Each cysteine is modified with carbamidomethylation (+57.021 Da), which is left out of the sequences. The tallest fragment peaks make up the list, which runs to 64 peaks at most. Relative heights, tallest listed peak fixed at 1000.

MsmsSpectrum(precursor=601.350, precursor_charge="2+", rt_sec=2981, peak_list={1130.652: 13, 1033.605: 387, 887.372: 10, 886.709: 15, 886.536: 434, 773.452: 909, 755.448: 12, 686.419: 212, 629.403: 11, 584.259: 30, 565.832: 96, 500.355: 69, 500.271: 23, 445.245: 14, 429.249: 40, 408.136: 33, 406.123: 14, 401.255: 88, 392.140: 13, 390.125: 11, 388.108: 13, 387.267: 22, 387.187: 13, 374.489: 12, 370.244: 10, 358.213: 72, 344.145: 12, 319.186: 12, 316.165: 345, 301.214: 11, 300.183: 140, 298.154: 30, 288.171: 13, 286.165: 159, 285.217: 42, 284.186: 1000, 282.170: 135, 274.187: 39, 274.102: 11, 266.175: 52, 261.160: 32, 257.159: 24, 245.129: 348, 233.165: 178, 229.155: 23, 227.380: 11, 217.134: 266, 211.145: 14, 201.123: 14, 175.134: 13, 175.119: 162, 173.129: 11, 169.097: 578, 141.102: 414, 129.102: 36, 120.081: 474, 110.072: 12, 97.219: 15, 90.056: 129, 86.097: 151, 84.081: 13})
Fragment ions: [(86.097, "Imm-L/I"), (120.081, "Imm-F"), (141.102, "a2"), (169.097, "b2"), (173.129, "internal-IS-CO"), (175.119, "y1"), (201.123, "internal-IS"), (217.134, "internal-PF-CO"), (233.165, "internal-FI-CO"), (245.129, "internal-PF"), (257.159, "y2-NH3"), (261.160, "internal-FI"), (274.102, "internal-SGE"), (274.187, "y2"), (288.171, "a3"), (298.154, "b3-H2O"), (316.165, "b3"), (358.213, "internal-PFI"), (370.244, "y3-NH3"), (387.187, "internal-ISGE"), (387.267, "y3"), (401.255, "a4"), (429.249, "b4"), (445.245, "internal-PFIS"), (500.355, "y4"), (565.832, "y10^2+"), (629.403, "y5"), (686.419, "y6"), (755.448, "y7-H2O"), (773.452, "y7"), (886.536, "y8"), (1033.605, "y9"), (1130.652, "y10")]
ID: APFISGELLVR (prob. 0.99)
Formula: C56H92N14O15
Backbone bonds with an ion: 10 of 10
Organism: Myxococcus xanthus
Neutral mass: 1200.685 Da
Order not shown by the fragments: none

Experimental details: Sample organism: Myxococcus xanthus DK 1622. Sample details: strain: DK1622 derivative. Digestion: trypsin. These spectra were measured on Q Exactive.